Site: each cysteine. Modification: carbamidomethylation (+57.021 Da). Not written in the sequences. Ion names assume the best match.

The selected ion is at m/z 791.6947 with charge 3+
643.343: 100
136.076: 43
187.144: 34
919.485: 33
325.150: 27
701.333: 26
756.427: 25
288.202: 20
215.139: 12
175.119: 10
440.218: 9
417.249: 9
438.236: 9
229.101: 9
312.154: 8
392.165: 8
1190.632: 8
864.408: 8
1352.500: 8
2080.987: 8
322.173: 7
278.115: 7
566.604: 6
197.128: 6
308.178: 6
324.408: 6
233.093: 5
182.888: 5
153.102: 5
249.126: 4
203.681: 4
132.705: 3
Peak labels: {"175.119": "y1", "288.202": "y2", "417.249": "y3", "643.343": "y5", "322.173": "y5(2+)", "756.427": "y6", "919.485": "y7", "278.115": "b2", "197.128": "int PV", "229.101": "int PM", "312.154": "int PVD", "392.165": "int PMY", "440.218": "int PVDQ", "136.076": "imm Y"}
Top candidate: YNPMYSEPVDQEYLPEELR with an M+1 precursor [65%]; alternatively YNPMYSEPVDQ(+0.98)EYLPEELR [20%]
The extra dalton could be deamidation or an isotope peak.
Source protein: ATPase WRNIP1 (WRNIP1, Q96S55); Species: Homo sapiens; Neutral mass: 2372.062 Da (M+1 peak)

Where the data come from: The material is from Homo sapiens. Protein cleavage by trypsin. Fragmentation method: HCD.